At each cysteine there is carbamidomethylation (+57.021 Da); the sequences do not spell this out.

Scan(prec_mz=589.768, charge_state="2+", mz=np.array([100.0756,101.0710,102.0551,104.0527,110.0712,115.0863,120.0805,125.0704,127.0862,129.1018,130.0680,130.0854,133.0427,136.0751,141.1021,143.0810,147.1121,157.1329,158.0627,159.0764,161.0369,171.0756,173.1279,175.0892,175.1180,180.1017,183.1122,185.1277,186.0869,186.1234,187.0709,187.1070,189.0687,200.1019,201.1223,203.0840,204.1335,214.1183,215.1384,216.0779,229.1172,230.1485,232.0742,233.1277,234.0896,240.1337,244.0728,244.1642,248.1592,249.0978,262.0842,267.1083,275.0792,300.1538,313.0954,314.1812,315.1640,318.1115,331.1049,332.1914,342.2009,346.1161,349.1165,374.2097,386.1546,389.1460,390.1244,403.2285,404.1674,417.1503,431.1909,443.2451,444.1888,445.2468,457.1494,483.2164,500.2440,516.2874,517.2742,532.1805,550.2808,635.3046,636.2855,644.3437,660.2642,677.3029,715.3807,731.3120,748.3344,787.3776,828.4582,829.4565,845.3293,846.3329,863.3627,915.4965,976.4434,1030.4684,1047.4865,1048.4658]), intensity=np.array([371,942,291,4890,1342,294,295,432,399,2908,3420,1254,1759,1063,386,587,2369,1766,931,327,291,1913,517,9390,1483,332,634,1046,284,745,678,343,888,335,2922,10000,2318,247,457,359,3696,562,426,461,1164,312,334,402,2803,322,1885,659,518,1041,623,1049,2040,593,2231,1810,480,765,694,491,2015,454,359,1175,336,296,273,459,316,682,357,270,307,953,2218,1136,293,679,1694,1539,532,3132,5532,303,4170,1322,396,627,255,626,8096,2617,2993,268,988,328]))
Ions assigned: 147.1121 [y1 +K]; 204.1335 [y2 +G]; 332.1914 [y3 +Q]; 403.2285 [y4 +A]; 517.2742 [y5 +N]; 677.3029 [y6 +C]; 748.3344 [y7 +A]; 863.3627 [y8 +D]; 976.4434 [y9 +I]; 1047.4865 [y10 +A]; 203.0840 [b2 +MA]; 431.1909 [b4 +ID]; 129.1018 [y1-H2O]; 130.0854 [y1-NH3]; 186.1234 [y2-H2O]; 187.1070 [y2-NH3]; 314.1812 [y3-H2O]; 315.1640 [y3-NH3]; 500.2440 [y5-NH3]; 731.3120 [y7-NH3]; 846.3329 [y8-NH3]; 1030.4684 [y10-NH3]; 175.0892 [a2]; 157.1329 [internal-AI-CO]; 159.0764 [internal-DA-CO]; 185.1277 [internal-AI]; 186.0869 [internal-NA]; 187.0709 [internal-DA]; 200.1019 [internal-AQ]; 201.1223 [internal-ID-CO]; 229.1172 [internal-ID]; 232.0742 [internal-AC]; 275.0792 [internal-CN]; 300.1538 [internal-AID]; 346.1161 [internal-ACN]; 417.1503 [internal-ACNA]; 101.0710 [Q immonium]; 104.0527 [M immonium]; 133.0427 [C(cam) immonium]
Proposed sequence: MAIDACNAQGK - almost certain
Share of listed intensity explained: 60% | Cleavages seen: 10 of 10 | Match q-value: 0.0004 | Neutral mass: 1177.521 Da | Order taken from the database: none

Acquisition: Digestion enzyme: trypsin. The peptides were measured on Q Exactive. The peak lists were processed by MaxQuant, which moves fragments of known charge to their 1+ m/z.